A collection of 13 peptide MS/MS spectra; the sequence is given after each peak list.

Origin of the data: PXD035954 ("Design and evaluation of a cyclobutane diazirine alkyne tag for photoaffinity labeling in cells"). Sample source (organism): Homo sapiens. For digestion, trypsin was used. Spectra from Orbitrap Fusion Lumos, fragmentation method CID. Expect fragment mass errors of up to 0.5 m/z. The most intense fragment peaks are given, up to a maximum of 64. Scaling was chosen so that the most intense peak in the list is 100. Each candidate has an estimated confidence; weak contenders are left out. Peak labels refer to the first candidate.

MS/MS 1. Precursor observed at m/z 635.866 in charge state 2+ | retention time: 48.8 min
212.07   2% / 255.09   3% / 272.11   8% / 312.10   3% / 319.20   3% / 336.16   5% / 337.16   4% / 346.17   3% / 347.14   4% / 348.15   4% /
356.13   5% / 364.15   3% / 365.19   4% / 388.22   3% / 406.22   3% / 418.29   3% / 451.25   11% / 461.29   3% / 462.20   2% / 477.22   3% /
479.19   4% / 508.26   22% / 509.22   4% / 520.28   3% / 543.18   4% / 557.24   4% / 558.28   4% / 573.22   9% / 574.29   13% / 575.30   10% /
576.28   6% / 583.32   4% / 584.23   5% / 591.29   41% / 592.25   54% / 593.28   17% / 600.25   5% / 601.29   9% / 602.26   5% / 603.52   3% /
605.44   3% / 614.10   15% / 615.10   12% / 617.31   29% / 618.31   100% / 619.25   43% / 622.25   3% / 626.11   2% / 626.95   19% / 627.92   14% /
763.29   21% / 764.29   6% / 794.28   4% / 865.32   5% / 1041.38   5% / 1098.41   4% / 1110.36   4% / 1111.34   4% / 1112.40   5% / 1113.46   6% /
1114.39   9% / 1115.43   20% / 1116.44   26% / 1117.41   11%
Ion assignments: 451.25 y1; 508.26 y2; 794.28 y5; 865.32 y6; 406.22 b1; 477.22 b2; 763.29 b5; 626.95 precursor-H2O++; 509.22 y2 M+1; 764.29 b5 M+1
Peptide call: (+304.21)-TAGNDGK(+304.21)
Chance of being right: 85%
Competing matches: something else (prob. 15%)

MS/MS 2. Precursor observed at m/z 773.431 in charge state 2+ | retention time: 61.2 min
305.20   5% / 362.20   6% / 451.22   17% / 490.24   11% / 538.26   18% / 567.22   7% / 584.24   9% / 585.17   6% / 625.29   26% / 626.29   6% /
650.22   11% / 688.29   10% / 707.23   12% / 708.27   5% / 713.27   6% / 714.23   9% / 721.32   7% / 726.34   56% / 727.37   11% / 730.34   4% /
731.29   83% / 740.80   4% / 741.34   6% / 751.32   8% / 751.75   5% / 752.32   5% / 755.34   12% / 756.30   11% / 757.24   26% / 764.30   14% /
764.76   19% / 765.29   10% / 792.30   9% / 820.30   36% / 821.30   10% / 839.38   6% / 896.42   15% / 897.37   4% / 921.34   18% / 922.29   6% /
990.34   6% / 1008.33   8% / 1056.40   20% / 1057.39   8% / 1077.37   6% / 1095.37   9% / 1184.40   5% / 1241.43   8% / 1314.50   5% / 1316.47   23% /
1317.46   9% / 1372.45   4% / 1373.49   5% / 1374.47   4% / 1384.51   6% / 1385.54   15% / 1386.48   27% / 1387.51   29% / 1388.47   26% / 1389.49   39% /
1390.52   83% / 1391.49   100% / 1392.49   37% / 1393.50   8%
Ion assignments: 451.22 y1; 538.26 y2; 625.29 y3; 726.34 y4; 839.38 y5; 896.42 y6; 1056.40 y7; 1184.40 y8; 362.20 b1; 490.24 b2; 650.22 b3; 707.23 b4; 820.30 b5; 921.34 b6; 1008.33 b7; 1095.37 b8; 990.34 b7-H2O; 1077.37 b8-H2O; 792.30 a5; 764.30 precursor-H2O++; 626.29 y3 M+1; 727.37 y4 M+1; 821.30 b5 M+1; 897.37 y6 M+1; 922.29 b6 M+1; 1057.39 y7 M+1
Peptide call: (+304.21)-GQC(+57.02)GITSSK(+304.21)
Chance of being right: 99%

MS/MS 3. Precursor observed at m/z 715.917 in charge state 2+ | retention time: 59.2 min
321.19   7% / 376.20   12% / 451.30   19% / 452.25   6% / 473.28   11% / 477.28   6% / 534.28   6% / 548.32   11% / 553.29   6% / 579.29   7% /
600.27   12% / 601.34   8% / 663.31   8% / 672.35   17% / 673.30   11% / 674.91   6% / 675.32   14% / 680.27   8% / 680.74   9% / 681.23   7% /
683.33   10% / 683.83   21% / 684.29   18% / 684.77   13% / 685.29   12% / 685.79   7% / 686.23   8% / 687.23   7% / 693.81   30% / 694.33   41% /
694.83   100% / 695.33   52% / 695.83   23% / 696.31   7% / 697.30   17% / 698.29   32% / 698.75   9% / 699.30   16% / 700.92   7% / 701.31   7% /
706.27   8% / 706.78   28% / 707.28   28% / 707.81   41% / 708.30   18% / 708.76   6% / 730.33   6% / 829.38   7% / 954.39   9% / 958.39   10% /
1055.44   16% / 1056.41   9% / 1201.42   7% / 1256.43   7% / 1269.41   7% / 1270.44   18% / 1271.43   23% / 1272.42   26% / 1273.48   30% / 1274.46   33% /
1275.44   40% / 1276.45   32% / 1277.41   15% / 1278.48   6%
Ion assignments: 473.28 y4; 701.31 y6; 954.39 y9; 1055.44 y10; 376.20 b1; 477.28 b2; 534.28 b3; 730.33 b5; 829.38 b6; 958.39 b7; 683.33 y6-H2O; 684.29 y6-NH3; 706.78 precursor-H2O++; 707.81 precursor-NH3++; 1056.41 y10 M+1
Peptide call: (+304.21)-ATGPVVEQAVR
Chance of being right: 90%

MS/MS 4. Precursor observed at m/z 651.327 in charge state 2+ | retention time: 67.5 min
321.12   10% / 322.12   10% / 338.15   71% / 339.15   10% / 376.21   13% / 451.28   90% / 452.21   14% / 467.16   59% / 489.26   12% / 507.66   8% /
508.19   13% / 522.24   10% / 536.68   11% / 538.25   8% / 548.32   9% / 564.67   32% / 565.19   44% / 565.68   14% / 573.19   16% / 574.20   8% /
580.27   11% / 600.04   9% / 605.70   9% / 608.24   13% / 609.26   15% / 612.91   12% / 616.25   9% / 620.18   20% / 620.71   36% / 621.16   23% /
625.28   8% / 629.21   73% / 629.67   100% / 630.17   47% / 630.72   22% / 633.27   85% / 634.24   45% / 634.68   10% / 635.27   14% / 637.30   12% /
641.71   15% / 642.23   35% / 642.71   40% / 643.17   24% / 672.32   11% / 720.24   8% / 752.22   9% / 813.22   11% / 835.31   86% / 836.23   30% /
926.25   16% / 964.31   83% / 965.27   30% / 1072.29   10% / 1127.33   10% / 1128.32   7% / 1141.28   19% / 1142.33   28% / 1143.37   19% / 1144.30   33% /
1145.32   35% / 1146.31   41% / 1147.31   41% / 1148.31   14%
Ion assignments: 338.15 y2; 467.16 y3; 813.22 y6; 926.25 y7; 376.21 b1; 489.26 b2; 720.24 b4; 835.31 b5; 964.31 b6; 1127.33 b7; 321.12 y2-NH3; 621.16 a3; 642.23 precursor-H2O++; 836.23 b5 M+1; 965.27 b6 M+1; 1128.32 b7 M+1
Peptide call: (+304.21)-ALC(+57.02)ADEYR
Chance of being right: 95%

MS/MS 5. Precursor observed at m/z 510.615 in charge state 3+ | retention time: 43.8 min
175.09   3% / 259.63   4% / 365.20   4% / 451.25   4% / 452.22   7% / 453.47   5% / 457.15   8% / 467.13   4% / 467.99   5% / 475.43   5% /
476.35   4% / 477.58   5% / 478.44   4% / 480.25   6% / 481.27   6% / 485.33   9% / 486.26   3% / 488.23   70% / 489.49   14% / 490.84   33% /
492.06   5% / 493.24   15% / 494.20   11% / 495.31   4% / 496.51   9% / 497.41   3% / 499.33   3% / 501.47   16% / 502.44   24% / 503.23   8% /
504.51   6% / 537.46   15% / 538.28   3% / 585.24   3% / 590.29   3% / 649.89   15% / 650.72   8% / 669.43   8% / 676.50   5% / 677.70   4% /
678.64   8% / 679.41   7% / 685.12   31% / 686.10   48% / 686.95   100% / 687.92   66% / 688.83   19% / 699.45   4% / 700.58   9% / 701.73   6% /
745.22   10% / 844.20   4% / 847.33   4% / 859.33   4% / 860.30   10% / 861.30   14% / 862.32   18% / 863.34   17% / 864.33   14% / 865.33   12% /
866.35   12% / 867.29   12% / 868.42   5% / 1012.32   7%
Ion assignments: 175.09 y1; 457.15 y4; 585.24 y5; 745.22 y6; 537.46 b7++; 649.89 b9++; 678.64 b10++
Peptide call: (+304.21)-GRPAVC(+57.02)QPQGR
Chance of being right: 98%

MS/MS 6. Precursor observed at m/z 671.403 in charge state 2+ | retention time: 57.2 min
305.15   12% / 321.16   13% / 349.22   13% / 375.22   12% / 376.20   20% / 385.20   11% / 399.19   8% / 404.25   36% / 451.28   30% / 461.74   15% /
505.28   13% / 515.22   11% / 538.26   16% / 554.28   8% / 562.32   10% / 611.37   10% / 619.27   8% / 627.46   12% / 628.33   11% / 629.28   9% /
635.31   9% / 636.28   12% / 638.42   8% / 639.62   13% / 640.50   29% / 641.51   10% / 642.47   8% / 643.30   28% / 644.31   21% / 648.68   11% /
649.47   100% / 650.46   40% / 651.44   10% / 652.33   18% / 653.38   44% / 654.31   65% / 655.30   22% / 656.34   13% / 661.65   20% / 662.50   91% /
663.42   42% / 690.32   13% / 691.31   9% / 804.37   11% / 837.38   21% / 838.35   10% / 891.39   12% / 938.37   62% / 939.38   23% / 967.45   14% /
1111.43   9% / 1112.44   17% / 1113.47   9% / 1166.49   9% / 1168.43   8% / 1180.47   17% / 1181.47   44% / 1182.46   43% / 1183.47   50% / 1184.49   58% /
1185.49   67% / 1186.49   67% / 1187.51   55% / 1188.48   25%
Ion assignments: 451.28 y1; 538.26 y2; 652.33 y3; 837.38 y5; 938.37 y6; 404.25 b1; 505.28 b2; 562.32 b3; 690.32 b4; 804.37 b5; 891.39 b6; 635.31 y3-NH3; 376.20 a1; 662.50 precursor-H2O++; 838.35 y5 M+1; 939.38 y6 M+1
Peptide call: (+304.21)-VTGQNSK(+304.21)
Chance of being right: 98%

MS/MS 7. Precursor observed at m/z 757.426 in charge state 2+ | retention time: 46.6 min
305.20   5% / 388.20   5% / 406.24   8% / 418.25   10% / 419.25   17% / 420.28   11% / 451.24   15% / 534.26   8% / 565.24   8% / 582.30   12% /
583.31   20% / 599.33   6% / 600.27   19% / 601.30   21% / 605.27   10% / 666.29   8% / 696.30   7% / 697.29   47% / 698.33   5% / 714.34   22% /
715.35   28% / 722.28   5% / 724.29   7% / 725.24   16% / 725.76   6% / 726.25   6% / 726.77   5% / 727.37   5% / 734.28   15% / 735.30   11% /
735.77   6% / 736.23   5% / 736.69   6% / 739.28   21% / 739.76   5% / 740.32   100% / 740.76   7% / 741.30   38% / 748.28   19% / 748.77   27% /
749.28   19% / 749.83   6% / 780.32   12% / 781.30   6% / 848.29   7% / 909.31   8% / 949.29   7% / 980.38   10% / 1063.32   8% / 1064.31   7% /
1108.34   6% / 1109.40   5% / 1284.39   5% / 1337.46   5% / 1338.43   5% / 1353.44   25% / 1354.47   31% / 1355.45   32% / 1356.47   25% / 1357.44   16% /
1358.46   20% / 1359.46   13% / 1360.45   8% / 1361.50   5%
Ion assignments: 451.24 y1; 565.24 y2; 666.29 y3; 780.32 y4; 909.31 y5; 980.38 y6; 1108.34 y7; 406.24 b1; 534.26 b2; 605.27 b3; 734.28 b4; 848.29 b5; 949.29 b6; 1063.32 b7; 748.28 precursor-H2O++; 781.30 y4 M+1; 1064.31 b7 M+1; 1109.40 y7 M+1
Peptide call: (+304.21)-TQAENTNK(+304.21)
Chance of being right: 90%

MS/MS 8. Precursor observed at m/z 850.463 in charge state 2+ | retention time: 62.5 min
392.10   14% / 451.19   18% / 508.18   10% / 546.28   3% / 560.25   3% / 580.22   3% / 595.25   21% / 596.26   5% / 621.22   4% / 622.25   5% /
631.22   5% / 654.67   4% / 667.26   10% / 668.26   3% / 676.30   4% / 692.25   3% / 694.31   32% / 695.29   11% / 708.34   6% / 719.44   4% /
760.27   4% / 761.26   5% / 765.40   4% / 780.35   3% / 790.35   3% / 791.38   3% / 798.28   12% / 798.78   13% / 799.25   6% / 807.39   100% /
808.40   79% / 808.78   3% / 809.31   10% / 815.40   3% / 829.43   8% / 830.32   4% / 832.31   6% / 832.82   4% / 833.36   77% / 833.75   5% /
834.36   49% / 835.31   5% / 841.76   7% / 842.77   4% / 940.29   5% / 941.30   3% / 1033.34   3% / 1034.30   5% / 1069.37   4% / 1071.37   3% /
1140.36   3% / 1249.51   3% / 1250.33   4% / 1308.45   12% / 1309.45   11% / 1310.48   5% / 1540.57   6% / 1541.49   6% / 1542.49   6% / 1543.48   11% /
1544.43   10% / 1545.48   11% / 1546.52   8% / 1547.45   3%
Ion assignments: 451.19 y1; 580.22 y2; 667.26 y3; 780.35 y4; 940.29 y5; 1069.37 y6; 1140.36 y7; 1308.45 y9; 392.10 b1; 560.25 b3; 631.22 b4; 760.27 b5; 1033.34 b7; 1249.51 b9; 668.26 y3 M+1; 941.30 y5 M+1; 1309.45 y9 M+1
Peptide call: (+304.21)-SPAAEC(+57.02)LSEK(+304.21)
Chance of being right: 90%

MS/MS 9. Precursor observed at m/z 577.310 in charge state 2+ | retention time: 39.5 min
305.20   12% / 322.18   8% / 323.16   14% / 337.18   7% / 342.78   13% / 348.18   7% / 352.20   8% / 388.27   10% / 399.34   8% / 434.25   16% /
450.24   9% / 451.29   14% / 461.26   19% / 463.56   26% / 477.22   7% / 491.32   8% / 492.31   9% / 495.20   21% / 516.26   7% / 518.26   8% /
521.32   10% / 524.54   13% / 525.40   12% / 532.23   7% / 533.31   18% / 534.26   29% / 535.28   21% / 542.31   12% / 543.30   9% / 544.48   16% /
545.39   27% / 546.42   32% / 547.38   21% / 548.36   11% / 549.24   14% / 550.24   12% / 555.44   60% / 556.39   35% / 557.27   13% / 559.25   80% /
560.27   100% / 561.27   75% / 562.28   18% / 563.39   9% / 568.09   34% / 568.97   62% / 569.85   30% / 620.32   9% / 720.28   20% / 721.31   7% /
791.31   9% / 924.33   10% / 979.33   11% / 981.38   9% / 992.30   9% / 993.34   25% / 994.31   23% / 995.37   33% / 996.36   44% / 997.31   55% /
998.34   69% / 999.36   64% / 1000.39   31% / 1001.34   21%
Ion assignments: 477.22 y4; 534.26 y5; 720.28 y7; 434.25 b1; 521.32 b2; 620.32 b3; 791.31 b5; 979.33 b7; 516.26 y5-H2O; 568.09 precursor-H2O++; 721.31 y7 M+1
Peptide call: (+304.21)-ESVGNSTR
Chance of being right: 90%

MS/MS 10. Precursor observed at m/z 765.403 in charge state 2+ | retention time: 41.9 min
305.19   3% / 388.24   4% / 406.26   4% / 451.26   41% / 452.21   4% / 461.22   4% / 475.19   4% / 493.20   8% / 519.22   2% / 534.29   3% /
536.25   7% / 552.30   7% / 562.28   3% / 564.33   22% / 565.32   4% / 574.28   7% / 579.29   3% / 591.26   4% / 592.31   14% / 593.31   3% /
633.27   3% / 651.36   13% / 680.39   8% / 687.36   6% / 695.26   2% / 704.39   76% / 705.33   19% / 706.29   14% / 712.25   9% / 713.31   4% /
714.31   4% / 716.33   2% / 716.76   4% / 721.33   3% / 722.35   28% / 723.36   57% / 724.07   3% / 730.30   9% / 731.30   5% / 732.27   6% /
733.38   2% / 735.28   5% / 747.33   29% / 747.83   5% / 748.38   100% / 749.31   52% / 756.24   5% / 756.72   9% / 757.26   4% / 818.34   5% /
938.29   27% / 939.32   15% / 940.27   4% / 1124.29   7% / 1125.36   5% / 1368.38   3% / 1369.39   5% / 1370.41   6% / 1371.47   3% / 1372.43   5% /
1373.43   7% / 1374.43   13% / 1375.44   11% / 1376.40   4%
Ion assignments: 461.22 y4; 712.25 y6; 938.29 y8; 519.22 y9++; 406.26 b1; 493.20 b2; 592.31 b3; 818.34 b5; 695.26 y6-NH3; 475.19 b2-H2O; 574.28 b3-H2O; 564.33 a3; 593.31 b3 M+1; 713.31 y6 M+1; 939.32 y8 M+1
Peptide call: (+304.21)-TSVPENHAQSR
Chance of being right: 90%

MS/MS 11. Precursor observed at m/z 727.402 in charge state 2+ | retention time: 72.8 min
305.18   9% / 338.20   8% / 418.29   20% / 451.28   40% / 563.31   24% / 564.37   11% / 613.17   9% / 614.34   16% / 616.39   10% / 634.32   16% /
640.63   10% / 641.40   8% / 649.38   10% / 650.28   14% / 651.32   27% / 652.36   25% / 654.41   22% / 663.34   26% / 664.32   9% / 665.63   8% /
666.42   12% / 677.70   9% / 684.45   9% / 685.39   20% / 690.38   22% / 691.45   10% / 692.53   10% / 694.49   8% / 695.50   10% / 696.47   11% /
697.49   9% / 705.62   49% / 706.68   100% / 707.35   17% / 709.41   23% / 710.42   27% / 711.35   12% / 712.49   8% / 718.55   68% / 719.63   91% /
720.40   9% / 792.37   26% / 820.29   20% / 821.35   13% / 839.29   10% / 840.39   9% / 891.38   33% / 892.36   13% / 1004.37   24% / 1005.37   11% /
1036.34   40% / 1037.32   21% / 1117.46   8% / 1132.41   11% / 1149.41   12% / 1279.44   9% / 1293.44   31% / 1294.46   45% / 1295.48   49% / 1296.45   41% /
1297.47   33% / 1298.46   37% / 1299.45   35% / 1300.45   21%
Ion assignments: 563.31 y4; 820.29 y6; 1036.34 y8; 418.29 b1; 634.32 b3; 891.38 b5; 1004.37 b6; 1132.41 b7; 1279.44 b8; 616.39 b3-H2O; 718.55 precursor-H2O++; 564.37 y4 M+1; 821.35 y6 M+1; 892.36 b5 M+1; 1005.37 b6 M+1; 1037.32 y8 M+1
Peptide call: (+304.21)-LSEQELQFR
Chance of being right: 99%

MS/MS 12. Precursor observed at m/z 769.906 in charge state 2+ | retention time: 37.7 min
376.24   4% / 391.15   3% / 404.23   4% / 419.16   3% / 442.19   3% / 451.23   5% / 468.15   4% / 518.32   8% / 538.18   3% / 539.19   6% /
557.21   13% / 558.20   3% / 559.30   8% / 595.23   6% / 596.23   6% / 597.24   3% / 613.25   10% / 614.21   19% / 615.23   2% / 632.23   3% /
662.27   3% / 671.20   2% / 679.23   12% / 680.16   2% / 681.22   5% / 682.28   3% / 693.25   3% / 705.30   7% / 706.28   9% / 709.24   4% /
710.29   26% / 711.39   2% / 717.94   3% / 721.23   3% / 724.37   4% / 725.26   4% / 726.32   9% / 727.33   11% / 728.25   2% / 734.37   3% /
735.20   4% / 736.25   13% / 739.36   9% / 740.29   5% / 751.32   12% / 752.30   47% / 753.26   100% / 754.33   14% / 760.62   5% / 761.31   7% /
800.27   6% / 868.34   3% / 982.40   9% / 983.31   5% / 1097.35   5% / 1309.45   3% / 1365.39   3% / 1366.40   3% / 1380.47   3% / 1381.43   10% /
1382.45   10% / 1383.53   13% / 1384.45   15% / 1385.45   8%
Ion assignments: 451.23 y1; 538.18 y2; 595.23 y3; 739.36 y5; 868.34 y6; 982.40 y7; 1097.35 y8; 442.19 b1; 557.21 b2; 671.20 b3; 800.27 b4; 539.19 b2-H2O; 558.20 b2 M+1; 740.29 y5 M+1
Peptide call: (+304.21)-HDNEGSGSK(+304.21)
Chance of being right: 90%

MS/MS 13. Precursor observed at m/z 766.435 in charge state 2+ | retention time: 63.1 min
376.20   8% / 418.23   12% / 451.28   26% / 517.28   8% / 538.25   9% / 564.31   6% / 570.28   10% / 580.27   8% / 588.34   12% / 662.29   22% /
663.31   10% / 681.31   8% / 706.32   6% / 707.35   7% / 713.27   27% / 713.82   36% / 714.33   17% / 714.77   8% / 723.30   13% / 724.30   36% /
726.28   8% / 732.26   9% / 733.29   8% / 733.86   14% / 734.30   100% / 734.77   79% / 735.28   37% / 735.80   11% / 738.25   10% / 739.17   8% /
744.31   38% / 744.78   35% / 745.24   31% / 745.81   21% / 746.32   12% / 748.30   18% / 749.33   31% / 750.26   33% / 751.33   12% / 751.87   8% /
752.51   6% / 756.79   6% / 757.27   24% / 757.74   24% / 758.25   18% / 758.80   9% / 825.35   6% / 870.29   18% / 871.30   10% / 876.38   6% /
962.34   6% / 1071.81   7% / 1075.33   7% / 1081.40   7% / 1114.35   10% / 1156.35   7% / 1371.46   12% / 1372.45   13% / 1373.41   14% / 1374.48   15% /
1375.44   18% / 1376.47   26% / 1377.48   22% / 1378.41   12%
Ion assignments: 451.28 y1; 707.35 y3; 870.29 y4; 1114.35 y6; 418.23 b1; 662.29 b3; 825.35 b4; 1081.40 b6; 757.27 precursor-H2O++; 663.31 b3 M+1; 871.30 y4 M+1
Peptide call: (+304.21)-LEDYQQK(+304.21)
Chance of being right: 85%
Competing matches: something else (prob. 15%)